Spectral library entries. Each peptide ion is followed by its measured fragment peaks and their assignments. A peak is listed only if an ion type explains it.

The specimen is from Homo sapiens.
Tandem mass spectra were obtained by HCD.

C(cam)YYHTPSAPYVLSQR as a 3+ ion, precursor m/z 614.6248
110.071 73 H immonium
133.043 30 a1
136.075 57 Y immonium
175.118 40 y1
233.128 70 int PY-CO
239.115 13 int HT
261.122 52 int PY
296.105 18 a2
360.191 19 int PYV
390.208 52 y3
431.742 38 y7++
446.175 11 b7-H2O++
503.292 97 y4
596.229 14 a4
602.360 100 y5
624.218 15 b4
707.253 10 b5-H2O
725.268 42 b5
765.423 65 y6
862.476 53 y7
891.340 9 b7-H2O
962.377 22 b8-H2O
980.388 37 b8
ID confidence: 0.99

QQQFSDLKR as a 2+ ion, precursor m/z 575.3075
120.082 4 F immonium
175.120 27 y1
239.115 15 b2-H2O
240.098 26 b2-NH3
257.125 12 b2
303.215 6 y2
367.172 5 b3-H2O
368.157 26 b3-NH3
383.216 4 y6++
385.187 3 b3
416.299 25 y3
438.242 6 y7-H2O++
438.734 11 y7-NH3++
447.248 3 y7++
502.275 5 y8-H2O++
502.766 7 y8-NH3++
515.230 4 b4-NH3
531.327 10 y4
566.301 100 p-H2O++
618.359 40 y5
716.302 8 b6-H2O
765.428 43 y6
875.476 4 y7-H2O
876.461 11 y7-NH3
893.486 36 y7
957.483 3 b8-H2O
ID confidence: 0.99

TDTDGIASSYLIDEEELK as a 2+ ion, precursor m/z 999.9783
136.076 23 Y immonium
147.113 14 y1
189.087 19 a2
217.082 100 b2
260.197 14 y2
274.103 38 int TDG
286.139 12 int DGI
318.132 12 b3
359.191 23 int IASS
374.119 20 int DEE
387.188 21 int TDGI
389.130 20 int DTDG
389.239 15 y3
415.147 17 b4-H2O
433.155 14 b4
451.220 12 int SSYL
472.167 34 b5-H2O
490.181 26 b5
501.221 13 int EEEL
518.283 26 y4
585.253 15 b6-H2O
647.324 41 y5
762.354 51 y6
875.435 48 y7
988.522 39 y8
1151.580 30 y9
1238.616 30 y10
1325.647 40 y11
1396.681 58 y12
ID confidence: 0.99